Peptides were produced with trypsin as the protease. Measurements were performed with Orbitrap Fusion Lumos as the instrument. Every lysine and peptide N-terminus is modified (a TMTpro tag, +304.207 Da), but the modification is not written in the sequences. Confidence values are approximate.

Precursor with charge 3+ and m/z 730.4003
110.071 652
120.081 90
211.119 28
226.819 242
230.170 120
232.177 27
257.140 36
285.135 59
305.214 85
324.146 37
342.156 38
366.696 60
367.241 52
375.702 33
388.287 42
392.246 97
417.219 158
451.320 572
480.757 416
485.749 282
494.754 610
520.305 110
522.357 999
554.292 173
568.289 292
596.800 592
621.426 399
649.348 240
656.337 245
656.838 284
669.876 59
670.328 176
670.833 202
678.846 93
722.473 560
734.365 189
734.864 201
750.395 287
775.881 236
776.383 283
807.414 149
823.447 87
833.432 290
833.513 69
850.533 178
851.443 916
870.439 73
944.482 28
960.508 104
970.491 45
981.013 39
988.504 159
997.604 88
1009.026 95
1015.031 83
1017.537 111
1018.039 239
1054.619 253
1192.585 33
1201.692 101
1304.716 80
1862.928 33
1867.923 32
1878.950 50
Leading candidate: SQETTHFGFQTVAK
Probability: 0.99
Runners-up: none in contention
PTMs: only the fixed ones | Theoretical neutral mass: 2188.1774 Da | Bond coverage: 13 of 13 | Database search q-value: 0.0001 | Observed mass: 2188.179 Da | Order not shown by the fragments: none
Marked peaks: y2 522.357, b5 851.443, immonium H 110.071, b6²⁺ 494.754, b8²⁺ 596.800, y1 451.320, y4 722.473, y3 621.426, b7²⁺ 568.289, b5-H2O 833.432, b4 750.395, b11-H2O²⁺+i 776.383, b6-H2O²⁺ 485.749, y7 1054.619, b3 649.348, b11-H2O²⁺ 775.881, b9²⁺+i 670.833, b10²⁺+i 734.864, b10²⁺ 734.365, y5 850.533, b9²⁺ 670.328, b6 988.504, b2 520.305, a6 960.508, y8 1201.692, b1 392.246, immonium F 120.081, y6 997.604, a5 823.447, whole tag 305.214, y5-NH3 833.513, y9²⁺ 669.876, int. HF 285.135, b6-H2O 970.491, int. HFG 342.156, int. HF-CO 257.140, b8 1192.585